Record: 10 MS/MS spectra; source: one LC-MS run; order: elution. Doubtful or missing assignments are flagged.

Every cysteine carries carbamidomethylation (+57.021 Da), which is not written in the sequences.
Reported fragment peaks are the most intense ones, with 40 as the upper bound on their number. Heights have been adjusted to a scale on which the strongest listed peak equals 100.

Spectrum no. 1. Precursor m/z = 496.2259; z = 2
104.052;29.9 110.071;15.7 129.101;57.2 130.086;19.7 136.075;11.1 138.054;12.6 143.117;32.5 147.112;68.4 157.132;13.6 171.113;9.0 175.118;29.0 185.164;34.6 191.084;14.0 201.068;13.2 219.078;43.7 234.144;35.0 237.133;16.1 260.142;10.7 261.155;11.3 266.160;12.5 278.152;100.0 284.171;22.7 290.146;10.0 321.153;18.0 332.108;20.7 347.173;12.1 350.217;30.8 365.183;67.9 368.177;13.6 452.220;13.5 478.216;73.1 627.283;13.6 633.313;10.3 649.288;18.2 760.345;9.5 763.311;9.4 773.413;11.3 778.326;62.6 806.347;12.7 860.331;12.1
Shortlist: unidentified

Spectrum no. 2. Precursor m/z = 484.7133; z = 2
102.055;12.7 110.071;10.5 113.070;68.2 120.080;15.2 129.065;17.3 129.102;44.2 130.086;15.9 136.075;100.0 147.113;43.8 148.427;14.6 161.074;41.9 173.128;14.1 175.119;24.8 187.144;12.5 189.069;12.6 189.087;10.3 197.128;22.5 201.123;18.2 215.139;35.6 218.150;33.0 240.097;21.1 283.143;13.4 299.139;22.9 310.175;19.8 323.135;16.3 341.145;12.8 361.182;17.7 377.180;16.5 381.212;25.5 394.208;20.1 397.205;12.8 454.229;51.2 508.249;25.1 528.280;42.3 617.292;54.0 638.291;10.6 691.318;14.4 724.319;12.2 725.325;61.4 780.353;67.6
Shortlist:
#1 GMYYGSYK 99%
Explained peaks:
102.055;12.7 [none] 110.071;10.5 [none] 113.070;68.2 [none] 120.080;15.2 [none] 129.065;17.3 [none] 129.102;44.2 [y1-H2O] 130.086;15.9 [y1-NH3] 136.075;100.0 [imm Y] 147.113;43.8 [y1] 148.427;14.6 [none] 161.074;41.9 [a2] 173.128;14.1 [none] 175.119;24.8 [none] 187.144;12.5 [none] 189.069;12.6 [b2] 189.087;10.3 [none] 197.128;22.5 [none] 201.123;18.2 [none] 215.139;35.6 [none] 218.150;33.0 [none] 240.097;21.1 [none] 283.143;13.4 [none] 299.139;22.9 [none] 310.175;19.8 [y2] 323.135;16.3 [none] 341.145;12.8 [none] 361.182;17.7 [none] 377.180;16.5 [none] 381.212;25.5 [none] 394.208;20.1 [none] 397.205;12.8 [y3] 454.229;51.2 [y4] 508.249;25.1 [none] 528.280;42.3 [none] 617.292;54.0 [y5] 638.291;10.6 [none] 691.318;14.4 [none] 724.319;12.2 [none] 725.325;61.4 [none] 780.353;67.6 [y6]

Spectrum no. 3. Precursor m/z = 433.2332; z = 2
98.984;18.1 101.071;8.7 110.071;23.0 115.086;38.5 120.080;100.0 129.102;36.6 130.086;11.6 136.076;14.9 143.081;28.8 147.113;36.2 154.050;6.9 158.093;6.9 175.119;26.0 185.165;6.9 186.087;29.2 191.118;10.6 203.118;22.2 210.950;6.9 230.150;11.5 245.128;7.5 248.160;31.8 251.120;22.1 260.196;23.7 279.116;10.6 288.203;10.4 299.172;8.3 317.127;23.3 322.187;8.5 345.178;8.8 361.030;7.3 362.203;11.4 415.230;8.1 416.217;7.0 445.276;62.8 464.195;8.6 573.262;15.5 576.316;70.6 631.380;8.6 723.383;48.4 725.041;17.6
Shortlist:
#1 AAFMGQLK 95%
Explained peaks:
98.984;18.1 [none] 101.071;8.7 [imm Q] 110.071;23.0 [none] 115.086;38.5 [a2] 120.080;100.0 [imm F] 129.102;36.6 [y1-H2O] 130.086;11.6 [y1-NH3] 136.076;14.9 [none] 143.081;28.8 [b2] 147.113;36.2 [y1] 154.050;6.9 [none] 158.093;6.9 [internal-GQ-CO] 175.119;26.0 [none] 185.165;6.9 [none] 186.087;29.2 [internal-GQ] 191.118;10.6 [none] 203.118;22.2 [none] 210.950;6.9 [none] 230.150;11.5 [none] 245.128;7.5 [none] 248.160;31.8 [none] 251.120;22.1 [internal-FM-CO] 260.196;23.7 [y2] 279.116;10.6 [internal-FM] 288.203;10.4 [none] 299.172;8.3 [internal-GQL] 317.127;23.3 [internal-MGQ] 322.187;8.5 [none] 345.178;8.8 [none] 361.030;7.3 [none] 362.203;11.4 [none] 415.230;8.1 [none] 416.217;7.0 [none] 445.276;62.8 [y4] 464.195;8.6 [internal-FMGQ] 573.262;15.5 [none] 576.316;70.6 [y5] 631.380;8.6 [none] 723.383;48.4 [y6] 725.041;17.6 [none]

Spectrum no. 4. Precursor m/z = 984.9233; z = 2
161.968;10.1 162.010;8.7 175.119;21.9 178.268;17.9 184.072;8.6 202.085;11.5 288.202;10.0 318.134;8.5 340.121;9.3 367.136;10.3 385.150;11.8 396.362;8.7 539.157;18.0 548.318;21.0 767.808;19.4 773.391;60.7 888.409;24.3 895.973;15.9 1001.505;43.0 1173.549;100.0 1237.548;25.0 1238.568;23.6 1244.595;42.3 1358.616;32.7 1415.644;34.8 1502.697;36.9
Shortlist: unidentified

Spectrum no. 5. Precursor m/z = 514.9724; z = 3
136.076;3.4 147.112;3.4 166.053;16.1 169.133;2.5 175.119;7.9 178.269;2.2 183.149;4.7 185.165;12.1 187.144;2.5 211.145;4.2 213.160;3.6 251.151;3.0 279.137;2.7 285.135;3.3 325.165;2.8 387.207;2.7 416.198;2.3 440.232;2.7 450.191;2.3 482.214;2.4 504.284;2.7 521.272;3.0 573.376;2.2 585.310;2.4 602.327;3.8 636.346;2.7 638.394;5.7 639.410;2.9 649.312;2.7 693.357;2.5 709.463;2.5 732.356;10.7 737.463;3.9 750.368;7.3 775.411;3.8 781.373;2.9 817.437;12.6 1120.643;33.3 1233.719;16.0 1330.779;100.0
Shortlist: no reliable match

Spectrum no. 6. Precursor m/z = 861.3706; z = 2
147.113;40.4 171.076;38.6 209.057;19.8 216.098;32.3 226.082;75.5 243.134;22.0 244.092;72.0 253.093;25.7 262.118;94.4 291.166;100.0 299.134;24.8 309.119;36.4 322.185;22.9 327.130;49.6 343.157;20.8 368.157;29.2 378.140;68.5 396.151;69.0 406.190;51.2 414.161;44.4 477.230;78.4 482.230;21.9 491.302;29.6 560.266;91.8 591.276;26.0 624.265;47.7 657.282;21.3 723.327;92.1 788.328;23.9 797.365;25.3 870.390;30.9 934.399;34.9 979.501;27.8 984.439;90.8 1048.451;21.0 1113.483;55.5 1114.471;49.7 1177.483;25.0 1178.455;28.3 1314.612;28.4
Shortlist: unknown

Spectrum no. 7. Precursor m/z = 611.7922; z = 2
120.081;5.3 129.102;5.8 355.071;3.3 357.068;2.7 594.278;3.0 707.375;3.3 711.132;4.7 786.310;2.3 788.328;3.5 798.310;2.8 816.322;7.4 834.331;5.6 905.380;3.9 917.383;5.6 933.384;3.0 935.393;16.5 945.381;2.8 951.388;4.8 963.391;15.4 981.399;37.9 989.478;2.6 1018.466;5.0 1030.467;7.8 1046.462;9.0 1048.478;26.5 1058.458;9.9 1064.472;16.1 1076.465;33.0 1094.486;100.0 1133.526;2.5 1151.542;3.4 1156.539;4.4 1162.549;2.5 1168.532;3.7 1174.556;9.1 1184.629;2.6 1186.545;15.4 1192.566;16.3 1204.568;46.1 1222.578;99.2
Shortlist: unassigned

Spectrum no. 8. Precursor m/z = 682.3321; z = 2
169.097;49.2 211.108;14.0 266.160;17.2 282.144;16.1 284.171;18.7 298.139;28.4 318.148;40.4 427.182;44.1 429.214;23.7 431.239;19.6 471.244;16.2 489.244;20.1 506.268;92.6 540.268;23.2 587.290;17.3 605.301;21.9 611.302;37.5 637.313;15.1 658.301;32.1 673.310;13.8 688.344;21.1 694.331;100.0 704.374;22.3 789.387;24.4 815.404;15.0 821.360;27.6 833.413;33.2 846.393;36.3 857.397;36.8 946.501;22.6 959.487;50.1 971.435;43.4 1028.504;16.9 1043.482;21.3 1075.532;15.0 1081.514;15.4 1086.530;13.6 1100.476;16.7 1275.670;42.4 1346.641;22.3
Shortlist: no confident match

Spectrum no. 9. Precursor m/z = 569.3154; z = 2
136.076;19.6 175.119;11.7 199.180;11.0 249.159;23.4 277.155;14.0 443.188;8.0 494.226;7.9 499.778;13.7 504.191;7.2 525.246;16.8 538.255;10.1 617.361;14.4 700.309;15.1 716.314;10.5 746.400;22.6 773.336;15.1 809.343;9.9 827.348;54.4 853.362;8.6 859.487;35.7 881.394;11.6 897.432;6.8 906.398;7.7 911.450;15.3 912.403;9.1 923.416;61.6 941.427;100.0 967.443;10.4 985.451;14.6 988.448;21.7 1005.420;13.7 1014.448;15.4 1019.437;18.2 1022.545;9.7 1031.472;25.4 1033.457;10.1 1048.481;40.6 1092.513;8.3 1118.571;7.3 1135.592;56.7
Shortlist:
#1 LLYEDLMIK 50%
Explained peaks:
136.076;19.6 [imm Y] 175.119;11.7 [none] 199.180;11.0 [a2] 249.159;23.4 [none] 277.155;14.0 [none] 443.188;8.0 [none] 494.226;7.9 [none] 499.778;13.7 [none] 504.191;7.2 [none] 525.246;16.8 [none] 538.255;10.1 [none] 617.361;14.4 [none] 700.309;15.1 [none] 716.314;10.5 [none] 746.400;22.6 [none] 773.336;15.1 [none] 809.343;9.9 [none] 827.348;54.4 [none] 853.362;8.6 [none] 859.487;35.7 [none] 881.394;11.6 [none] 897.432;6.8 [none] 906.398;7.7 [none] 911.450;15.3 [y7] 912.403;9.1 [none] 923.416;61.6 [none] 941.427;100.0 [none] 967.443;10.4 [none] 985.451;14.6 [none] 988.448;21.7 [none] 1005.420;13.7 [none] 1014.448;15.4 [none] 1019.437;18.2 [none] 1022.545;9.7 [none] 1031.472;25.4 [none] 1033.457;10.1 [none] 1048.481;40.6 [none] 1092.513;8.3 [none] 1118.571;7.3 [none] 1135.592;56.7 [none]
Further peaks fit a co-eluting peptide: LYLEILESR, charge 2, m/z 568.32; its peaks: 175.119 is y1; 277.155 is b2; 617.361 is y5; 746.400 is y6; 859.487 is y7; 1022.545 is y8

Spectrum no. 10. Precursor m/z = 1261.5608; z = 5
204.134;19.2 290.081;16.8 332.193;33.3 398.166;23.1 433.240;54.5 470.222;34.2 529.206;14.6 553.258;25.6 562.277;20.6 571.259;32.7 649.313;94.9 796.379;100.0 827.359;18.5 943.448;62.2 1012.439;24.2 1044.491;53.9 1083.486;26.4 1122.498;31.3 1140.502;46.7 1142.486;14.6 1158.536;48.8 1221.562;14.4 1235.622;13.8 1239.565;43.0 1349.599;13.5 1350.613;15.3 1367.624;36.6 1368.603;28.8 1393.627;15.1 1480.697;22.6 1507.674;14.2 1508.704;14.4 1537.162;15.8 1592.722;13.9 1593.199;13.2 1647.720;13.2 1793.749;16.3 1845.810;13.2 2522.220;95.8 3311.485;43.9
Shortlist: no peptide assigned

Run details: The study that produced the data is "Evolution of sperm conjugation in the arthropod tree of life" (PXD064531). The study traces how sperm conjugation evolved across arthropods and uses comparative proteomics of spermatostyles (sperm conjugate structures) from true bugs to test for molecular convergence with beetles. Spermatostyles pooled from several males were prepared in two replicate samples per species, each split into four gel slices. Experimental condition: organism: Cuerna striata; material: spermatostyles (pooled from several males); extract: SDS-PAGE gel slice, in-gel tryptic digest; fraction: gel slice 3. Digestion protease: trypsin. These spectra were measured on Orbitrap Fusion Lumos.